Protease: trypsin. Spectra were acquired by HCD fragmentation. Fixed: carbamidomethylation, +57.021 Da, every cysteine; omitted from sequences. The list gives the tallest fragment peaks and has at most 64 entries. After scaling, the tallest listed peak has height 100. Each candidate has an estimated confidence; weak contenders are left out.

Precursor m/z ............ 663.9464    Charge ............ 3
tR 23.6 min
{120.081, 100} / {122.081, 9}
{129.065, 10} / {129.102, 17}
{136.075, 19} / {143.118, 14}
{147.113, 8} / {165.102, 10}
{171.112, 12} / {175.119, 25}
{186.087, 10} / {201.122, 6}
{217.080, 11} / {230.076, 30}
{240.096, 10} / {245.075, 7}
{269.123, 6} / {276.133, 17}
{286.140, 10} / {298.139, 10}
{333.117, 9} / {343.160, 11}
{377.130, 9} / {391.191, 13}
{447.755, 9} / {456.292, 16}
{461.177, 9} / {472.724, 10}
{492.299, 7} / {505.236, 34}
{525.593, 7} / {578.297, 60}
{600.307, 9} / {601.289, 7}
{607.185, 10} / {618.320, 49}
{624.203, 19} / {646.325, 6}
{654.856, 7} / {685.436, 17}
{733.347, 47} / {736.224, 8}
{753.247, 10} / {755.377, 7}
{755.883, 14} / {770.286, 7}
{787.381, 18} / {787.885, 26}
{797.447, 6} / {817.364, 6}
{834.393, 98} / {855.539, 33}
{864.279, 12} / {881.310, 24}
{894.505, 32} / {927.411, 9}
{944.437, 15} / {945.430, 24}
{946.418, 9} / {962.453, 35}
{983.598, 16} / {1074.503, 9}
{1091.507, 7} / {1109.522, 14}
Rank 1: ANM[Oxidation]QM[Dioxidation]EQFQTDLNSER
Confidence in the match: 0.90
Modifications: oxidation on M3 and dioxidation on M5
Formula: C78H124N24O33S2
Error: -1.5 ppm
Matched intensity: 54%
Bond coverage: 11 of 15
Protein match: Myosin-10 (Myh10, A0A2B4SU04)
Taxon: Stylophora pistillata
Annotation: 175.119 -> y1 +R | 391.191 -> y3 +SE | 505.236 -> y4 +N | 618.320 -> y5 +L | 733.347 -> y6 +D | 834.393 -> y7 +T | 962.453 -> y8 +Q | 1109.522 -> y9 +F | 186.087 -> b2 +AN | 461.177 -> b4 +M[Oxidation]Q | 753.247 -> b6 +M[Dioxidation]E | 881.310 -> b7 +Q | 600.307 -> y5-18 | 601.289 -> y5-17 | 817.364 -> y7-17 | 944.437 -> y8-18 | 945.430 -> y8-17 | 472.724 -> y8-18^2 | 1091.507 -> y9-18 | 269.123 -> b3-64 | 607.185 -> b5-17 | 736.224 -> b6-17 | 864.279 -> b7-17 | 217.080 -> internal TD | 276.133 -> internal QF | 343.160 -> internal DLN | 120.081 -> imm. F